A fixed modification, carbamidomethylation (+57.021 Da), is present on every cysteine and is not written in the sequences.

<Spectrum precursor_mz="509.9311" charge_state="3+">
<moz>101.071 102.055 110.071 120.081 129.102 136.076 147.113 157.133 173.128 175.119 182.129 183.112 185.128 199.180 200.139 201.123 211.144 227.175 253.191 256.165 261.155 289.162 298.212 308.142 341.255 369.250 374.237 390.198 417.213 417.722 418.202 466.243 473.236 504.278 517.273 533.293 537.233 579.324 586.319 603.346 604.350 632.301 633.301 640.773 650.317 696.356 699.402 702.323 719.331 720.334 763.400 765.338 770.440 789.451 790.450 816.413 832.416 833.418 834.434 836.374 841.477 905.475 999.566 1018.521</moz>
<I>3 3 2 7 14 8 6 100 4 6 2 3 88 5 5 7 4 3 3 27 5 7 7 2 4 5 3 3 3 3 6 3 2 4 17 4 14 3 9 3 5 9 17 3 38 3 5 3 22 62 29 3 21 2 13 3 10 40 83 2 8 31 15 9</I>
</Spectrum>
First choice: QTHVILADEM(ox)GLGK
Posterior probability: 0.90
Mods: oxidation on M10; Matched intensity: 14%; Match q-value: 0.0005; Order not shown by the fragments: Q1-V4, E9-M10, G11-G13
Peaks accounted for: y1 (147.113); y4 (374.237); y6 (650.317); y7 (765.338); y8 (836.374); b4 (466.243); b5 (579.324); y1-18 (129.102); y6-64 (586.319); y6-18 (632.301); y6-17 (633.301); a1 (101.071); Imm-E (102.055); Imm-H (110.071)

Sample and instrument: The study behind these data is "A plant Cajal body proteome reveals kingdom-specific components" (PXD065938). The specimen is from Nicotiana benthamiana. Recorded for this sample: material: leaf nuclear fractions and isolated Cajal bodies; extract: fluorescence-activated sorted nuclei and particles, crosslink reversed; method: label-free, Orbitrap Exploris 480, top20 HCD; pooled peak list. The proteins had been digested by trypsin. Peaks come from MaxQuant's processed lists, in which most multiply charged fragments are given as 1+.